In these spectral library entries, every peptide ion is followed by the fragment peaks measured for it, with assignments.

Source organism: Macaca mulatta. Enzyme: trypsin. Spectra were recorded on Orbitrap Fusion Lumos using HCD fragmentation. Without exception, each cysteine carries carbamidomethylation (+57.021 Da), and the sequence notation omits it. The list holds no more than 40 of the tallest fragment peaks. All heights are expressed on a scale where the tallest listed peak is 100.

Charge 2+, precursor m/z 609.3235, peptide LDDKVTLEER
-----
[1104.559 6] "y9"
[989.531 9] "y8"
[874.501 9] "y7"
[806.436 10]
[746.407 62] "y6"
[713.071 7]
[709.373 9]
[681.052 62]
[680.717 100]
[680.383 53]
[676.358 6]
[671.723 10]
[671.386 13]
[671.049 9]
[647.339 75] "y5"
[600.320 8] "precursor-H2O²⁺"
[596.281 31]
[571.310 18] "b5"
[553.291 15]
[552.782 93] "y9²⁺"
[546.289 10] "y4"
[535.298 5]
[535.057 6]
[510.791 8]
[509.252 8]
[495.269 29] "y8²⁺"
[472.243 6] "b4"
[468.737 41]
[437.755 9] "y7²⁺"
[433.205 8] "y3"
[344.145 7] "b3"
[304.162 19] "y2"
[244.129 14] "int(DK)"
[226.119 10]
[201.123 7] "a2"
[178.223 10]
[178.203 10]
[175.119 15] "y1"
[136.076 6]
[129.102 24]
-----
Match probability: 0.99